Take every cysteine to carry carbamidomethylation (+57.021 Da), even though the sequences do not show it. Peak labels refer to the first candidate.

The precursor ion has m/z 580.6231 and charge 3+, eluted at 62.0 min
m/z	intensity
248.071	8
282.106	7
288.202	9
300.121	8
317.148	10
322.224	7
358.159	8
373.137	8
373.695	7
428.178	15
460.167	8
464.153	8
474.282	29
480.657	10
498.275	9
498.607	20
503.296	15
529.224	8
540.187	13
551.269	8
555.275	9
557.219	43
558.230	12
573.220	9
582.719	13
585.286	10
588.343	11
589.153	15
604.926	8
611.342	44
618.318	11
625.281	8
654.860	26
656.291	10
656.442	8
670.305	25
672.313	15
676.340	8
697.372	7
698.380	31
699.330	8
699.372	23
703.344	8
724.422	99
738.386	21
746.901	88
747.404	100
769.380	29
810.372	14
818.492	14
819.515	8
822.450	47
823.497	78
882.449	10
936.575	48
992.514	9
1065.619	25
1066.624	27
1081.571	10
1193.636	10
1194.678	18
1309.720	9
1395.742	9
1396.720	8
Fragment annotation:
248.071,b2
288.202,y2
300.121,int(PSD)
373.137,int(DQE)
428.178,int(PSDQ)
460.167,int(SDQE)
474.282,y3
557.219,int(PSDQE)
588.343,y9-H2O(2+)
611.342,y4
625.281,b11-NH3(2+)
654.860,y10(2+)
670.305,int(PSDQEI)
698.380,y11(2+)
724.422,y5
738.386,y12-NH3(2+)
746.901,y12(2+)
747.404,y12(2+) iso1
823.497,y6
936.575,y7
1065.619,y8
1066.624,y8 iso1
1395.742,y11
Best hit: SCPSDQEIVLHWIR
Certainty: 0.99
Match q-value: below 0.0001; Observed mass: 1738.847 Da; Residues whose order the peaks leave open: S1-C2, D5-Q6, I13-R14

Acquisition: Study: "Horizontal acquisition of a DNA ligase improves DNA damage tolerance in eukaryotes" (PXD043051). Species sampled: Adineta vaga. Experimental condition: material: whole animal soluble protein extract. The digesting enzyme was trypsin. MS/MS acquired on timsTOF Pro.